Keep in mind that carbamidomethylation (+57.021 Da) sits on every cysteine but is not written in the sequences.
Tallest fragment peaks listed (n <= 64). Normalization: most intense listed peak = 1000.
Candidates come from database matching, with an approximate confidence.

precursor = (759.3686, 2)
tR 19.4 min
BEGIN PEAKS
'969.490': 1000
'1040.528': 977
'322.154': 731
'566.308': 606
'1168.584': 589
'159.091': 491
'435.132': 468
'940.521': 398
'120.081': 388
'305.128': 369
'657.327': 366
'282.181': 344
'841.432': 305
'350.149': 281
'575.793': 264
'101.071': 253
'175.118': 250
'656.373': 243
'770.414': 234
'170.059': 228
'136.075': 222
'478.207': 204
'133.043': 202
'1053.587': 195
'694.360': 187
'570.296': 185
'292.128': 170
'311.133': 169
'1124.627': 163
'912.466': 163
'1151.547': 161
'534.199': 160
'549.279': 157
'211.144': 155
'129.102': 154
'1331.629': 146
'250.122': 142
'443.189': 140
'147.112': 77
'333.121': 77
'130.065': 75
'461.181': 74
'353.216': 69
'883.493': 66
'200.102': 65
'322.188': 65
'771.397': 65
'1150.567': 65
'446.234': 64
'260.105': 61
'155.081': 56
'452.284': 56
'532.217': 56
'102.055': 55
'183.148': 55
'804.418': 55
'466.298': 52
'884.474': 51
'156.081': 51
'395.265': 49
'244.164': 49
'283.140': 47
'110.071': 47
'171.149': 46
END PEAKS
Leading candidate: WYQAGAFQPFFR, probability 99%
Modified residues: none
Formula: C76H96N18O16
Mass error: -1.7 ppm
Cleavages seen: 9 of 11
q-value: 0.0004
Organism: Dictyostelium discoideum
Observed mass: 1516.723 Da
Stretches of unproven order: W1-Y2, P9-F10
Matched peaks:
* 175.118 = y1
* 322.188 = y2
* 566.308 = y4
* 694.360 = y5
* 841.432 = y6
* 912.466 = y7
* 969.490 = y8
* 1040.528 = y9
* 1168.584 = y10
* 350.149 = b2
* 478.207 = b3
* 549.279 = y4-NH3
* 461.181 = b3-NH3
* 532.217 = b4-NH3
* 322.154 = a2
* 200.102 = QA internal
* 292.128 = YQ internal
* 101.071 = immonium Q
* 120.081 = immonium F
* 136.075 = immonium Y
* 159.091 = immonium W

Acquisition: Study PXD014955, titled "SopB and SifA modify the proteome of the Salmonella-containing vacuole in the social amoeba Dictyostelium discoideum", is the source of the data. The study covers Dictyostelium discoideum and Salmonella enterica subsp. enterica serovar Typhimurium str. 14028S. Conditions of this sample: fraction: gel slice 3. For digestion, trypsin was used. Fragmentation: HCD; instrument: Q Exactive.